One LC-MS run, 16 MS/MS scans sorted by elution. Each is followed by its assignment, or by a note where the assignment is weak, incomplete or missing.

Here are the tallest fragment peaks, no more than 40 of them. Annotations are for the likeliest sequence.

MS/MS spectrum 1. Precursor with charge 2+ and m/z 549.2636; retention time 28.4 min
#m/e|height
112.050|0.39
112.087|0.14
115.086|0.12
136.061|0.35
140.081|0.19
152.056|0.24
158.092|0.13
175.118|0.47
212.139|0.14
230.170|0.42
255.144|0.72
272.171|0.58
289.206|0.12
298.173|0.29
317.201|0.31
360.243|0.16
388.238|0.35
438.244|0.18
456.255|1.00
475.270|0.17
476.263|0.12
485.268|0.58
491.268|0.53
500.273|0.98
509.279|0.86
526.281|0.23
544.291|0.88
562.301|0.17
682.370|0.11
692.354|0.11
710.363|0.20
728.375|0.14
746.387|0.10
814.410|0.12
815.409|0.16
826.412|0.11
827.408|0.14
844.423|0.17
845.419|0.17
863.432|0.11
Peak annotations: 175.12 y1 +R | 272.17 y2 +P | 317.20 b1 +[+229.1629]-S | 388.24 b2 +A | 475.27 b3 +S | 562.30 b4 +S | 158.09 y1-NH3 | 255.14 y2-NH3 | 438.24 y4-H3PO4 | 544.29 b4-H2O | 728.38 b6-H3PO4 | 289.21 a1 | 360.24 a2 | 500.27 p-H3PO4 2+ | 112.09 immonium R-NH3 | 230.17 tag ion
Hits:
- [+229.1629]-SASSPS[+79.9663]PR, 60%
- [+229.1629]-SASS[+79.9663]PSPR, 40%
The fragments leave the site open.

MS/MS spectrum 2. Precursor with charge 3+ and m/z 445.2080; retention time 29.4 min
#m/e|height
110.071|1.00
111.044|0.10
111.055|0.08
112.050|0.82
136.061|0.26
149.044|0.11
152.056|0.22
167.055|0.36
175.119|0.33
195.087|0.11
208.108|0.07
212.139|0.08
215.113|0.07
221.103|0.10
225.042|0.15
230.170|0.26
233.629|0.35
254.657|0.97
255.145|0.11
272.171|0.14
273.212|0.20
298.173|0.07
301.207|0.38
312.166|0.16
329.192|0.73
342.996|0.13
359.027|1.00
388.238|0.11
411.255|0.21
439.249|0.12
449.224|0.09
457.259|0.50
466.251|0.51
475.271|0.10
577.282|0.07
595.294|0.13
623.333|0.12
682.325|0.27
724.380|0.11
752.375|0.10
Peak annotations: 175.12 y1 +R | 272.17 y2 +P | 329.19 y3 +G | 466.25 y4 +H | 233.63 y4 2+ | 595.29 y5 +E | 682.33 y6 +S | 301.21 b1 +[+229.1629]-A | 388.24 b2 +S | 255.15 y2-NH3 | 312.17 y3-NH3 | 449.22 y4-NH3 | 577.28 y5-H2O | 457.26 b3-H3PO4 | 273.21 a1 | 195.09 internal-HG | 110.07 immonium H | 230.17 tag ion
Hits:
- [+229.1629]-ASS[+79.9663]PSEHGPR, 95%
Modified residues: a TMT 6/10/11-plex tag on the N-terminus and phosphorylation on S3
Error: -0.3 ppm
Intensity explained: 51%
Bonds covered: 8 of 9
Residues the ladder does not order: S3-P4

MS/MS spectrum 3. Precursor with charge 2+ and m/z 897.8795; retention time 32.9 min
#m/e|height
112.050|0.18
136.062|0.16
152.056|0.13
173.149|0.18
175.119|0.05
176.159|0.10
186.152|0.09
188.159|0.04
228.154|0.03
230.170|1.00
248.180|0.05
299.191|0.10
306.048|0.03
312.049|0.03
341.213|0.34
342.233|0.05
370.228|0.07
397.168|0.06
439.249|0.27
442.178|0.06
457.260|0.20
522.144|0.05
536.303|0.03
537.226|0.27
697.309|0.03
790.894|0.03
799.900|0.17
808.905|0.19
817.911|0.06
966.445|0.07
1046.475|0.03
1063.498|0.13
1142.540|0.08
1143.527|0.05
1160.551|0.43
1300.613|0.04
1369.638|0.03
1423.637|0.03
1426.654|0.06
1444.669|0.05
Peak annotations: 175.12 y1 +R | 697.31 y7 | 966.45 y10 +PAT | 1063.50 y11 +P | 1160.55 y12 +P | 397.17 b1 +[+229.1629]-S[+79.9663] | 1046.48 y11-NH3 | 1142.54 y12-H2O | 1143.53 y12-NH3 | 1300.61 y14-H3PO4 | 370.23 b2-H3PO4 | 537.23 b3-H3PO4 | 230.17 tag ion
Hits:
- [+229.1629]-S[+79.9663]AS[+79.9663]PPPATSSSSSSR, 99%
Modified residues: a TMT 6/10/11-plex tag on the N-terminus, phosphorylation on S1 and phosphorylation on S3
Error: +0.4 ppm
Intensity explained: 46%
Bonds covered: 6 of 14
Residues the ladder does not order: A2-S3, P6-T8

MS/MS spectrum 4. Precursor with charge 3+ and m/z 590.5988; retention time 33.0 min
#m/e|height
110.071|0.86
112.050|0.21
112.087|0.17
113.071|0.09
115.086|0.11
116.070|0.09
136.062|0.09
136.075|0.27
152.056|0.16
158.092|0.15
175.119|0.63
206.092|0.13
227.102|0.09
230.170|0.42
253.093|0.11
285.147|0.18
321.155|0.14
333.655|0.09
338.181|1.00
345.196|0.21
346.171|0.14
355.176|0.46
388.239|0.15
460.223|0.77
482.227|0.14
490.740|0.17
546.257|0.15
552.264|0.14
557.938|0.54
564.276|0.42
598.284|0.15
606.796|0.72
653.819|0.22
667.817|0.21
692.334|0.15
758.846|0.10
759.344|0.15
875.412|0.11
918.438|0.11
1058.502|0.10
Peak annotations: 175.12 y1 +R | 338.18 y2 +Y | 564.28 y4 +PE | 692.33 y5 +Q | 345.20 b1 +[+229.1629]-D | 460.22 b2 +D | 158.09 y1-NH3 | 321.16 y2-NH3 | 918.44 y7-NH3 | 606.80 y10-H3PO4 2+ | 333.66 b4-H3PO4 2+ | 490.74 b7-H3PO4 2+ | 667.82 b10-H3PO4 2+ | 557.94 p-H3PO4 3+ | 227.10 internal-PE | 253.09 internal-DH | 110.07 immonium H | 112.09 immonium R-NH3 | 136.08 immonium Y | 230.17 tag ion
Hits:
- [+229.1629]-DDHS[+79.9663]ASRQPEYR, 98%
Modified residues: a TMT 6/10/11-plex tag on the N-terminus and phosphorylation on S4
Error: +0.7 ppm
Intensity explained: 70%
Bonds covered: 6 of 11
Residues the ladder does not order: H3-R7, P9-E10

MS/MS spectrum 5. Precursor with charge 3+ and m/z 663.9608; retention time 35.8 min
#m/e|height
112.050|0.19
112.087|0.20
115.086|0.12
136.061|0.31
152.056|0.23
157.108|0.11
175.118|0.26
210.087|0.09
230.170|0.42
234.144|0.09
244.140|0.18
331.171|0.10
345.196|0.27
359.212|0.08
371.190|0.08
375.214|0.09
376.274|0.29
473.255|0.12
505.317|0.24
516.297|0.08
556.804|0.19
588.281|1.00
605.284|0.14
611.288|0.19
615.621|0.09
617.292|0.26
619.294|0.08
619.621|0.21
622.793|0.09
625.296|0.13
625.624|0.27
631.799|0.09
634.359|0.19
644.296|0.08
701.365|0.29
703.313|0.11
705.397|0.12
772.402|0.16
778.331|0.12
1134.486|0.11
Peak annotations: 175.12 y1 +R | 345.20 b1 +[+229.1629]-D | 473.26 b2 +Q | 588.28 b3 +D | 701.37 b4 +L | 772.40 b5 +A | 1134.49 b8 +SC[+57.0215]D | 703.31 b10 2+ +RD | 157.11 y1-H2O | 244.14 y2-H3PO4 | 331.17 y3-H3PO4 | 112.09 immonium R-NH3 | 230.17 tag ion
Hits:
- [+229.1629]-DQDLASC[+57.0215]DRDRSS[+79.9663]R, 50%
- [+229.1629]-DQDLASC[+57.0215]DRDRS[+79.9663]SR, 50%
The fragments leave the site open.

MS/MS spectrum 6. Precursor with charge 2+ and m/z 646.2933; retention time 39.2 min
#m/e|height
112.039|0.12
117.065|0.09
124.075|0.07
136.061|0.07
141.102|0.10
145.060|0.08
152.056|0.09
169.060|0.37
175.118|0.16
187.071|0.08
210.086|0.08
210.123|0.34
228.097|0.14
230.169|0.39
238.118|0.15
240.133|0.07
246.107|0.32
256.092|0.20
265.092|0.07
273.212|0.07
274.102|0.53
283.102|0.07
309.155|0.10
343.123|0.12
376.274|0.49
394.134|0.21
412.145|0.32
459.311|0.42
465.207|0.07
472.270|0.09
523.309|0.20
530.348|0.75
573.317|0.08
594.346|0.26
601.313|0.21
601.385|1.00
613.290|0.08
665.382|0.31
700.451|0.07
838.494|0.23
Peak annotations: 376.27 y1 +K[+229.1629] | 523.31 y2 +M[+15.9949] | 594.35 y3 +A | 665.38 y4 +A | 187.07 b2 +[+42.0106]-SG | 274.10 b3 +S | 459.31 y2-CH4SO | 530.35 y3-CH4SO | 601.39 y4-CH4SO | 700.45 y5-CH4SO | 169.06 b2-H2O | 256.09 b3-H2O | 343.12 b4-H2O | 246.11 a3 | 230.17 tag ion
Hits:
- [+42.0106]-SGSSS[+79.9663]VAAM[+15.9949]K[+229.1629], 65%
- [+42.0106]-SGSS[+79.9663]SVAAM[+15.9949]K[+229.1629], 30%
The fragments leave the site open.

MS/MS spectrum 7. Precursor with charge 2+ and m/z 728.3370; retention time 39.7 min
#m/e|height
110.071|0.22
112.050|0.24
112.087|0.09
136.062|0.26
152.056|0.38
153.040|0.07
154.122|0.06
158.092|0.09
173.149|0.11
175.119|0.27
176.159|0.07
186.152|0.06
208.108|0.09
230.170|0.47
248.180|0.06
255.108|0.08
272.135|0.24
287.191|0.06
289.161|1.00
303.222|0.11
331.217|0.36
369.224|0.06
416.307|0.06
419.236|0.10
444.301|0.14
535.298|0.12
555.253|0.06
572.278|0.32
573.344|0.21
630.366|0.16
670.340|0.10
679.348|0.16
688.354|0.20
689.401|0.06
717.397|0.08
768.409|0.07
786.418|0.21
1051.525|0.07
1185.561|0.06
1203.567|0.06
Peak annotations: 175.12 y1 +R | 289.16 y2 +N | 572.28 y5 +PAD | 331.22 b1 +[+229.1629]-T | 444.30 b2 +I | 573.34 b3 +E | 630.37 b4 +G | 717.40 b5 +S | 158.09 y1-NH3 | 272.14 y2-NH3 | 555.25 y5-NH3 | 786.42 b6-H3PO4 | 303.22 a1 | 416.31 a2 | 689.40 a5 | 679.35 p-H3PO4 2+ | 112.09 immonium R-NH3 | 230.17 tag ion
Hits:
- [+229.1629]-TIEGSS[+79.9663]PADNR, 98%
Modified residues: a TMT 6/10/11-plex tag on the N-terminus and phosphorylation on S6
Error: -0.8 ppm
Intensity explained: 61%
Bonds covered: 8 of 10
Residues the ladder does not order: P7-D9

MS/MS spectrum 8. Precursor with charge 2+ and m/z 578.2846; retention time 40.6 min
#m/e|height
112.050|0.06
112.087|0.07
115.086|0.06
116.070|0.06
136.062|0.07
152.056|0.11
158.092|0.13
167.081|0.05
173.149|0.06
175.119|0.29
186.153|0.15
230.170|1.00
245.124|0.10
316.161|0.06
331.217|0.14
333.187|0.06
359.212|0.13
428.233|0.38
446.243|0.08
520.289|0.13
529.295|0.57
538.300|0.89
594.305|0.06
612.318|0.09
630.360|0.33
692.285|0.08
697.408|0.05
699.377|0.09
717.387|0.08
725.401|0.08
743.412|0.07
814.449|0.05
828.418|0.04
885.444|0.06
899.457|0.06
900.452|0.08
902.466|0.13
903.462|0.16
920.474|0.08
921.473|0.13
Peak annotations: 175.12 y1 +R | 333.19 y3 +AS | 630.36 y6 +PSL | 359.21 b1 +[+229.1629]-E | 158.09 y1-NH3 | 245.12 y2-NH3 | 316.16 y3-NH3 | 699.38 y7-H3PO4 | 428.23 b2-H3PO4 | 612.32 b4-H3PO4 | 692.29 b4-H2O | 725.40 b5-H3PO4 | 331.22 a1 | 529.30 p-H3PO4 2+ | 112.09 immonium R-NH3 | 230.17 tag ion
Hits:
- [+229.1629]-ES[+79.9663]PSLASR, 98%
Modified residues: a TMT 6/10/11-plex tag on the N-terminus and phosphorylation on S2
Error: +0.9 ppm
Intensity explained: 57%
Bonds covered: 4 of 7
Residues the ladder does not order: P3-L5, A6-S7

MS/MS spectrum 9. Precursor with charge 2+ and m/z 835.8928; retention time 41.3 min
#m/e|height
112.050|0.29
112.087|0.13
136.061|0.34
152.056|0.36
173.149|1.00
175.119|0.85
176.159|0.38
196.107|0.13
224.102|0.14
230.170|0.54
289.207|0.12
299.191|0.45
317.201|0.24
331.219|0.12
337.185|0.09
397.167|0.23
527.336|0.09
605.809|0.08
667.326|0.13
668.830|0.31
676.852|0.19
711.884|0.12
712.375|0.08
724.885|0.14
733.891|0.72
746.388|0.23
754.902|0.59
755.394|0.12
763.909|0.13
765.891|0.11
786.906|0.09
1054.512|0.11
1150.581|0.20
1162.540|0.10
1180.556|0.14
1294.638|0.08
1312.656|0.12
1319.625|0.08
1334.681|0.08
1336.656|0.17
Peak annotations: 175.12 y1 +R | 331.22 y2 +R | 397.17 b1 +[+229.1629]-S[+79.9663] | 786.91 p-H3PO4 2+ | 112.09 immonium R-NH3 | 230.17 tag ion
Hits:
- [+229.1629]-S[+79.9663]PLAQM[+15.9949]EEERR, 90%
Modified residues: a TMT 6/10/11-plex tag on the N-terminus, phosphorylation on S1 and oxidation on M6
Error: +0.8 ppm
Intensity explained: 20%
Bonds covered: 3 of 10
Residues the ladder does not order: P2-E9

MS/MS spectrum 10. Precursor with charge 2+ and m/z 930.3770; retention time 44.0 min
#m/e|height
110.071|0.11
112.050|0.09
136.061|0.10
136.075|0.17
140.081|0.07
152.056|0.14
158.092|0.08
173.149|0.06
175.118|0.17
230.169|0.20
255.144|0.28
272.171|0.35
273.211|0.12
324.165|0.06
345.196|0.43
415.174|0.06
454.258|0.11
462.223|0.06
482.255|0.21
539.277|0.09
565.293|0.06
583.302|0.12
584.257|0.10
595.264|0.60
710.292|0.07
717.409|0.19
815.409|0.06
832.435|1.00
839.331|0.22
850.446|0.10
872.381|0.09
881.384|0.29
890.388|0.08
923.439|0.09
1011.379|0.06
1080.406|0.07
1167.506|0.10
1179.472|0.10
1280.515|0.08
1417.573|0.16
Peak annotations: 175.12 y1 +R | 272.17 y2 +P | 595.26 y4 +YC[+57.0215] | 710.29 y5 +D | 839.33 y6 +E | 1011.38 y8 +GD | 345.20 b1 +[+229.1629]-D | 482.26 b2 +H | 583.30 b3 +T | 158.09 y1-NH3 | 255.14 y2-NH3 | 415.17 y3-NH3 | 1080.41 y9-H3PO4 | 1179.47 y10-H3PO4 | 1280.52 y11-H3PO4 | 1417.57 y12-H3PO4 | 565.29 b3-H2O | 923.44 b7-H3PO4 | 462.22 b7-H3PO4 2+ | 1167.51 b9-H3PO4 | 584.26 b9-H3PO4 2+ | 454.26 a2 | 881.38 p-H3PO4 2+ | 110.07 immonium H | 136.08 immonium Y | 230.17 tag ion
Hits:
- [+229.1629]-DHTVS[+79.9663]GDEDYC[+57.0215]PR, 99%
Modified residues: a TMT 6/10/11-plex tag on the N-terminus, phosphorylation on S5 and carbamidomethylation on C11
Error: -0.1 ppm
Intensity explained: 66%
Bonds covered: 9 of 12
Residues the ladder does not order: V4-S5, G6-D7, Y10-C11

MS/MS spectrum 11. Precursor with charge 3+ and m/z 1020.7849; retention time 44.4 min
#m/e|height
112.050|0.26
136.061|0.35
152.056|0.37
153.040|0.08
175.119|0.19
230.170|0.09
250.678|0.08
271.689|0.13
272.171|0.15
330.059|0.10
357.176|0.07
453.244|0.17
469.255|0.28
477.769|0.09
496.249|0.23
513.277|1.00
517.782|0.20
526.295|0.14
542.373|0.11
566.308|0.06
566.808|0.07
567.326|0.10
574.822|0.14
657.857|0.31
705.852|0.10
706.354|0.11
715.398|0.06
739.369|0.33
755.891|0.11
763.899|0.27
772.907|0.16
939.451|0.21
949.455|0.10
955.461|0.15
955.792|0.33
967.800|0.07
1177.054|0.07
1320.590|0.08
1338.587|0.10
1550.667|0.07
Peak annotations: 175.12 y1 +R | 513.28 y5 | 739.37 y7 +PE | 939.45 y9 +AE | 542.37 b2 +[+229.1629]-RR | 271.69 b2 2+ | 477.77 b6 2+ | 526.30 b7 2+ +P | 574.82 b8 2+ +P | 496.25 y5-NH3 | 1338.59 y14-H3PO4 | 1550.67 y16-H3PO4 | 469.26 b6-NH3 2+ | 517.78 b7-NH3 2+ | 566.31 b8-NH3 2+ | 657.86 b10-H3PO4 2+ | 763.90 b12-H3PO4 2+ | 230.17 tag ion | 566.81 b8-NH3 2+ M+1
Hits:
- [+229.1629]-RREEGPPPPS[+79.9663]PDGASS[+79.9663]DAEPEPPSGR, 50%
- [+229.1629]-RREEGPPPPS[+79.9663]PDGAS[+79.9663]SDAEPEPPSGR, 35%
The fragments leave the site open.

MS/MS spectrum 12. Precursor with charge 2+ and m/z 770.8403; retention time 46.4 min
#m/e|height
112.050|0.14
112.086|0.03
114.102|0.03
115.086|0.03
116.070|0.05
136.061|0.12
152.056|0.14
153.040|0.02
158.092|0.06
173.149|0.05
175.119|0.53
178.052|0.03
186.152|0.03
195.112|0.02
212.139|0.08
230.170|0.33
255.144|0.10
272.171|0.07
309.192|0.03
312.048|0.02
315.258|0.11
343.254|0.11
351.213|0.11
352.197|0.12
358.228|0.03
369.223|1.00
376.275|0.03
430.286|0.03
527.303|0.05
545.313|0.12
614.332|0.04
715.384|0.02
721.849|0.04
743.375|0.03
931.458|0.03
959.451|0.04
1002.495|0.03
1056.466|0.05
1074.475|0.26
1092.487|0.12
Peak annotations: 175.12 y1 +R | 272.17 y2 +P | 369.22 y3 +P | 343.25 b1 +[+229.1629]-I | 430.29 b2 +S | 545.31 b3 +D | 158.09 y1-NH3 | 255.14 y2-NH3 | 351.21 y3-H2O | 352.20 y3-NH3 | 527.30 b3-H2O | 614.33 b4-H3PO4 | 743.38 b5-H3PO4 | 959.45 b7-H3PO4 | 1074.48 b8-H3PO4 | 315.26 a1 | 721.85 p-H3PO4 2+ | 195.11 internal-PP | 112.09 immonium R-NH3 | 230.17 tag ion
Hits:
- [+229.1629]-ISDS[+79.9663]ESEDPPR, 85%
- [+229.1629]-ISDSES[+79.9663]EDPPR, 15%
The fragments leave the site open.
Modified residues: a TMT 6/10/11-plex tag on the N-terminus and phosphorylation on S4
Error: +0.2 ppm
Intensity explained: 75%
Bonds covered: 6 of 10
Residues the ladder does not order: S4-D8

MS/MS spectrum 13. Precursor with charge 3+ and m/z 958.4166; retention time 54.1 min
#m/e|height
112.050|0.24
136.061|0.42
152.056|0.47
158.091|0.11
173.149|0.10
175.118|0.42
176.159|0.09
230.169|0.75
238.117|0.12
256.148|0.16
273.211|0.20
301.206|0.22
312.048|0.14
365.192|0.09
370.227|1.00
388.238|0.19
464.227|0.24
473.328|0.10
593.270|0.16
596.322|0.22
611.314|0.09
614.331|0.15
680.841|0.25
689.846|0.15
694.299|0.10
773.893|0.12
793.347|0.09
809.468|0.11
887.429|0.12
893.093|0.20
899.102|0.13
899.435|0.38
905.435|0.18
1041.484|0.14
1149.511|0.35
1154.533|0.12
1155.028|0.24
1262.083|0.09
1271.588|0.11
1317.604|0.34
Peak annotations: 175.12 y1 +R | 464.23 y4 +AMS | 593.27 y5 +E | 793.35 y7 +AE | 1149.51 y11 | 1317.60 y13 +PA | 301.21 b1 +[+229.1629]-A | 694.30 b4 +S[+79.9663]PE | 158.09 y1-NH3 | 1041.48 y20-H3PO4 2+ | 1154.53 y22-H3PO4 2+ | 370.23 b2-H3PO4 | 596.32 b4-H3PO4 | 273.21 a1 | 230.17 tag ion | 1155.03 y22-H3PO4 2+ M+1
Hits:
- [+229.1629]-AS[+79.9663]PEPQRENAS[+79.9663]PAPGTTAEEAMSR, 80%
- [+229.1629]-AS[+79.9663]PEPQRENASPAPGTT[+79.9663]AEEAMSR, 5%
The fragments leave the site open.

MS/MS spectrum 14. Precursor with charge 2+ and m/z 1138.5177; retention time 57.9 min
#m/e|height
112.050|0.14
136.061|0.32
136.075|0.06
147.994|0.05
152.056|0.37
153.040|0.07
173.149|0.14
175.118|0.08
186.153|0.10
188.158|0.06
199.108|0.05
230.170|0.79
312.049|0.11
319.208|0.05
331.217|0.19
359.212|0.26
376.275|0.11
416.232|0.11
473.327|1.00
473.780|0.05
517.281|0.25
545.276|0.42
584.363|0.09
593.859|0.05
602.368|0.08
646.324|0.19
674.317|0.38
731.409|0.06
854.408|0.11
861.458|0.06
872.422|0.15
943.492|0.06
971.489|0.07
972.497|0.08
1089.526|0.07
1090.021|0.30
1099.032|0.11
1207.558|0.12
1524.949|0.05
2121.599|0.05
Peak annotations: 376.28 y1 +K[+229.1629] | 473.33 y2 +P | 602.37 y3 +E | 731.41 y4 +E | 359.21 b1 +[+229.1629]-E | 416.23 b2 +G | 545.28 b3 +E | 674.32 b4 +E | 872.42 b6 +PT | 971.49 b7 +V | 584.36 y3-H2O | 1207.56 y8-H3PO4 | 854.41 b6-H2O | 331.22 a1 | 517.28 a3 | 646.32 a4 | 943.49 a7 | 1089.53 p-H3PO4 2+ | 199.11 internal-PT | 136.08 immonium Y | 230.17 tag ion | 972.50 b7 M+1
Hits:
- [+229.1629]-EGEEPTVYS[+79.9663]DEEEPK[+229.1629], 95%
Modified residues: a TMT 6/10/11-plex tag on the N-terminus, phosphorylation on S9 and a TMT 6/10/11-plex tag on K15
Error: +1.0 ppm
Intensity explained: 68%
Bonds covered: 10 of 14
Residues the ladder does not order: P5-T6, Y8-E11

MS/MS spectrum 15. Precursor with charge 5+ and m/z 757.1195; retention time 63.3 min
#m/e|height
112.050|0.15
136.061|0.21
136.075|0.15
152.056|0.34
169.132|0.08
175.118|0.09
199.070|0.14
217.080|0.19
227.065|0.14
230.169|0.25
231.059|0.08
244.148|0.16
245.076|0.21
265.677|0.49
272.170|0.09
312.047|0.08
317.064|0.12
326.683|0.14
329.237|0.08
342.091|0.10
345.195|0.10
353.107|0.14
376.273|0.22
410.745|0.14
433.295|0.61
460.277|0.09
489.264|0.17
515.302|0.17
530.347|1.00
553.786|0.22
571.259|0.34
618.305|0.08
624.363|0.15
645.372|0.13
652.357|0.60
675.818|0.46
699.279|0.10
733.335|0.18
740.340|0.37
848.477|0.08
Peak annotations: 376.27 y1 +K[+229.1629] | 433.30 y2 +G | 530.35 y3 +P | 265.68 y3 2+ | 645.37 y4 +D | 345.20 b1 +[+229.1629]-D | 515.30 b3 +LG | 652.36 b4 +H | 326.68 b4 2+ | 848.48 b6 +PV | 489.26 b7 2+ +E | 553.79 b8 2+ +E | 618.31 b9 2+ +E | 675.82 b10 2+ +D | 740.34 b11 2+ +E | 624.36 a4 | 199.07 internal-ES-H2O | 217.08 internal-ES | 227.07 internal-ED-H2O | 231.06 internal-DD | 245.08 internal-ED | 699.28 internal-PVEEED | 230.17 tag ion
Hits:
- [+229.1629]-DLGHPVEEEDELESGDQEDEDDES[+79.9663]EDPGK[+229.1629], 50%
- [+229.1629]-DLGHPVEEEDELES[+79.9663]GDQEDEDDESEDPGK[+229.1629], 40%
The fragments leave the site open.

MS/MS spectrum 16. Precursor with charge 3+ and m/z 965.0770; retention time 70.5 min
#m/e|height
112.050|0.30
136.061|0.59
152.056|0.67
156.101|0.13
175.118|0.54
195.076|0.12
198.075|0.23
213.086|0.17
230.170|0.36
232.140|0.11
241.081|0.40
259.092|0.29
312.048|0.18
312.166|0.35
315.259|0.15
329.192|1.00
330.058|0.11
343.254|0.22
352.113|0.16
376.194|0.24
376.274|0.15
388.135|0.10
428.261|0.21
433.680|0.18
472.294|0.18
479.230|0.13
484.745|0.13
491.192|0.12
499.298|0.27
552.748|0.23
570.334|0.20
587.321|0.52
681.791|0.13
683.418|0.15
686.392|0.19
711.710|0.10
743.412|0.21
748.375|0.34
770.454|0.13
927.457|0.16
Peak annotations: 175.12 y1 +R | 232.14 y2 +G | 329.19 y3 +P | 428.26 y4 +V | 499.30 y5 +A | 570.33 y6 +A | 683.42 y7 +I | 770.45 y8 +S | 343.25 b1 +[+229.1629]-I | 748.38 b4 +M[+15.9949]EE | 312.17 y3-NH3 | 315.26 a1 | 388.14 internal-EEE | 230.17 tag ion
Hits:
- [+229.1629]-IM[+15.9949]EET[+79.9663]SGM[+15.9949]EEEEEEESIAAVPGR, 50%
- [+229.1629]-IM[+15.9949]EETS[+79.9663]GM[+15.9949]EEEEEEESIAAVPGR, 30%
- [+229.1629]-IM[+15.9949]EETSGM[+15.9949]EEEEEEES[+79.9663]IAAVPGR, 5%
The fragments leave the site open.

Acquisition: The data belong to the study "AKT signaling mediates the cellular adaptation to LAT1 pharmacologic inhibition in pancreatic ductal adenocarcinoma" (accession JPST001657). The specimen is from Homo sapiens. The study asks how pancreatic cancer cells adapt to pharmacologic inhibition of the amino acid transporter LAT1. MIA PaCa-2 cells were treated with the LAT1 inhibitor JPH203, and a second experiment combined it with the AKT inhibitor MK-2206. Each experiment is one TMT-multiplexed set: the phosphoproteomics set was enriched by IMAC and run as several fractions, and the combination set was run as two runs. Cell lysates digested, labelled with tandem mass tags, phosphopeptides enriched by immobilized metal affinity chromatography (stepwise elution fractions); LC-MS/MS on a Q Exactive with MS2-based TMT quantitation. Cleavage enzyme: trypsin. The data come from Q Exactive.